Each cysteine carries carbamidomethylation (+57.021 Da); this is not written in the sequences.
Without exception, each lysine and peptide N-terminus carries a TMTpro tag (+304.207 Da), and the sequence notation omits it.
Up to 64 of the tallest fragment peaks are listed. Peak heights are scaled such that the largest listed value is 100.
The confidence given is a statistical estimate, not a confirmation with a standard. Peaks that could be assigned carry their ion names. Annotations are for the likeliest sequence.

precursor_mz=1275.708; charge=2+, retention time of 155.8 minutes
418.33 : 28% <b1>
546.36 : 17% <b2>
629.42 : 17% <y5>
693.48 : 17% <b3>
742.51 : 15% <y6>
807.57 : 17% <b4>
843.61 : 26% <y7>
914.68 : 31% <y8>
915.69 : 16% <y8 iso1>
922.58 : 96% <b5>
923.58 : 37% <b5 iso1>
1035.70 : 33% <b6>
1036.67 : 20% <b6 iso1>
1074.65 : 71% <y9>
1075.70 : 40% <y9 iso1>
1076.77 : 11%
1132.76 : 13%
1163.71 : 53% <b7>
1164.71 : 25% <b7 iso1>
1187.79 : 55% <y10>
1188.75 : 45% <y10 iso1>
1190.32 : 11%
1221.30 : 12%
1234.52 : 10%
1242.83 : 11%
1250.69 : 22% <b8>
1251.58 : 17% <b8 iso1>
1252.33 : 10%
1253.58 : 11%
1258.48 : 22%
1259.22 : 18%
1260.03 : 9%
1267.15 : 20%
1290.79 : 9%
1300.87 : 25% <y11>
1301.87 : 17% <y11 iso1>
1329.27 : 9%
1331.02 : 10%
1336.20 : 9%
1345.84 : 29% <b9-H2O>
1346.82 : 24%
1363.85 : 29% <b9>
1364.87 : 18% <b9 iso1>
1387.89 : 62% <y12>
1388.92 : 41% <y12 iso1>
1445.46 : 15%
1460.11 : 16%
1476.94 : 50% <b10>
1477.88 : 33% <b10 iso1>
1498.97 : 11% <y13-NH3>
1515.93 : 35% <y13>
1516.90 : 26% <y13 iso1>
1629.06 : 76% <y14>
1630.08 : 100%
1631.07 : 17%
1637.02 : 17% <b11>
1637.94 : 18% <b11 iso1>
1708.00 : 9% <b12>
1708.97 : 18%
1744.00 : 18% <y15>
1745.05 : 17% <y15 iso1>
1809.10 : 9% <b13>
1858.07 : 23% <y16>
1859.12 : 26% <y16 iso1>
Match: IQFNDLQSLLCATLQNVLR (confidence 0.99)
Share of listed intensity explained: 77% | Bond coverage: 14 of 18 | Protein: Importin subunit beta-1 (KPNB1, Q14974) | Position in protein: 575-593 | Precursor neutral mass: 2549.401 Da

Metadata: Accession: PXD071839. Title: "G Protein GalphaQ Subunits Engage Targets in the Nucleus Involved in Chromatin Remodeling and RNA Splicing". Species sampled: Homo sapiens. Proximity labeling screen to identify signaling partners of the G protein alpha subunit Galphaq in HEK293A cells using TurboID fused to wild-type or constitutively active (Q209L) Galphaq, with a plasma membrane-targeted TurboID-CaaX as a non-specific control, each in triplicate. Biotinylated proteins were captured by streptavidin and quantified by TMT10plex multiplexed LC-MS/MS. Experimental condition: strain: HEK293A; material: cells; extract: streptavidin pulldown of biotinylated proteins; multiplexed conditions: Galphaq(Q209L)-TurboID, Galphaq(wild type)-TurboID, TurboID-CaaX control. Protease: trypsin. Acquisition: CID on Orbitrap Fusion. The fragment scans are low resolution (about ±0.5 m/z).